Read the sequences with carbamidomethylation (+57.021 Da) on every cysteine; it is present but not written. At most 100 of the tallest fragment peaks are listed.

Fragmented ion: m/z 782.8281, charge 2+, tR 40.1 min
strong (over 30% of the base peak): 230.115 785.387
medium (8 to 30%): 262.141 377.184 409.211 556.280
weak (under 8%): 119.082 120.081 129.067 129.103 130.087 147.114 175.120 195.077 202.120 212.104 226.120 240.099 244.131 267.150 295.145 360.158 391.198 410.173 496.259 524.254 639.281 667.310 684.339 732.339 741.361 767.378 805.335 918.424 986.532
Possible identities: {"EQEEMIEEENER": 0.90}
Elemental formula: C61H97N17O29S
Theoretical neutral mass: 1563.6359 Da
Bonds covered: 3 of 11
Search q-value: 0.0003
Organism: Candida albicans
Order not shown by the fragments: E1-M5, E7-E11
Ion assignments: y1 at 175.120, y6 at 805.335, y7 at 918.424, b2-H2O at 240.099, a2 at 230.115

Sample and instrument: Taxon: Candida albicans. Sample details: material: isolated mitochondria; extract: FASP trypsin digest. The sample was digested using trypsin. Tandem mass spectra were obtained on LTQ Orbitrap Elite by means of HCD fragmentation.